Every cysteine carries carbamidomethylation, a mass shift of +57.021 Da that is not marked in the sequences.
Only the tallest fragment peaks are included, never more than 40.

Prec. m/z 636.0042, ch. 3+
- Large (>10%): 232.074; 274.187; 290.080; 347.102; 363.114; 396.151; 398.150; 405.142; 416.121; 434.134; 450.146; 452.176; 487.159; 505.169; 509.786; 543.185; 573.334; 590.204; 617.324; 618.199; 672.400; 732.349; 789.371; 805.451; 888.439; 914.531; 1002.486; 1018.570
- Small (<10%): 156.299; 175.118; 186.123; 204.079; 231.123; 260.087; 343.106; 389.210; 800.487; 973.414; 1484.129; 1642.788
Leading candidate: IKHPSEIVNVGDEVDVR 0.99
Theoretical neutral mass: 1904.9956 Da
Cleavages seen: 9 of 16
Precursor neutral mass: 1904.991 Da
Peak identities:
- 175.118: y1
- 274.187: y2
- 389.210: y3
- 509.786: b9(2+)
- 617.324: y5
- 732.349: y6
- 789.371: y7
- 805.451: b7
- 888.439: y8
- 1002.486: y9
- 1018.570: b9

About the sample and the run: The peptides result from digestion with trypsin. The measurements used Orbitrap Fusion Lumos as the mass spectrometer and HCD for fragmentation.